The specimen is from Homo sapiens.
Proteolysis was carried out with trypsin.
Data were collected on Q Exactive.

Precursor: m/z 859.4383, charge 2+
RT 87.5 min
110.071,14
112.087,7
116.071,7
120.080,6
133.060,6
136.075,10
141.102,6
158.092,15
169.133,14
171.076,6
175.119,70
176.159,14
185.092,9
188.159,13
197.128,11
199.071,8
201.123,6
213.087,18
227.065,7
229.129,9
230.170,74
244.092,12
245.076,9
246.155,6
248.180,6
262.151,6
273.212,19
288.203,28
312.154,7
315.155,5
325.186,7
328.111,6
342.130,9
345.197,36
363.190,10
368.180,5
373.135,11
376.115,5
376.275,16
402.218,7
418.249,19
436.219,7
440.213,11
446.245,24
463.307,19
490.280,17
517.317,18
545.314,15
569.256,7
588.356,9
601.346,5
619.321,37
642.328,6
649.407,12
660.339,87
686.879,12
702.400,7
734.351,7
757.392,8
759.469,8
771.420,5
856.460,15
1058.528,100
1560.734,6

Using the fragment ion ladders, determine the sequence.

For the precursor at m/z 859.4383 in charge state 2+, the neutral mass is 1716.862 Da.

y ladder from the C-terminus, baseline water + proton = 19.018:
y1 175.119: +156.101 = R
y2 246.155: +71.036 = A
y4 490.280: +244.125 = tentatively F + P, or L/I + M, order unknown
y5 619.321: +129.041 = E
y6 734.351: +115.030 = D
y? 1058.528: +324.177 = an unresolved gap
Step from the last y ion to MH+: 659.34 = an unresolved gap

Take a proton (1.007) as the start and read the b series from the N-terminus:
b1 345.197: +344.190 = D with the terminal +229.16
b2 446.245: +101.048 = T
b3 545.314: +99.069 = V
b4 660.339: +115.025 = D
b5 757.392: +97.053 = P
b6 856.460: +99.068 = V

b 856.460 plus y 734.351 differs from the neutral mass plus two protons by 128.07 = Q

Sequence with mass gaps: (+229.16)-DTVDPVQDE[244.125 Da]AR.

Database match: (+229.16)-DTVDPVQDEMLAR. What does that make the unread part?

ML accounts for the 244.125 gap (calc. 244.125).
Its calculated mass is 1716.856 Da, and the precursor gives 1716.862.

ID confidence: almost certain, 99%
Identified fragments:
mz,ion
112.087,immonium R-NH3
158.092,y(1)-NH3
169.133,internal-PV-CO
175.119,y(1)
185.092,internal-DP-CO
197.128,internal-PV
201.123,internal-TV
213.087,internal-DP
227.065,internal-DE-H2O
229.129,y(2)-NH3
230.170,intact tag
244.092,internal-QD
245.076,internal-DE
246.155,y(2)
312.154,internal-VDP
325.186,internal-PVQ
345.197,b(1)
373.135,internal-QDE
376.115,internal-DEM
418.249,a(2)
440.213,internal-DPVQ
446.245,b(2)
490.280,y(4)
517.317,a(3)
545.314,b(3)
569.256,internal-PVQDE
619.321,y(5)
642.328,b(4)-H2O
660.339,b(4)
734.351,y(6)
757.392,b(5)
856.460,b(6)
1058.528,y(9)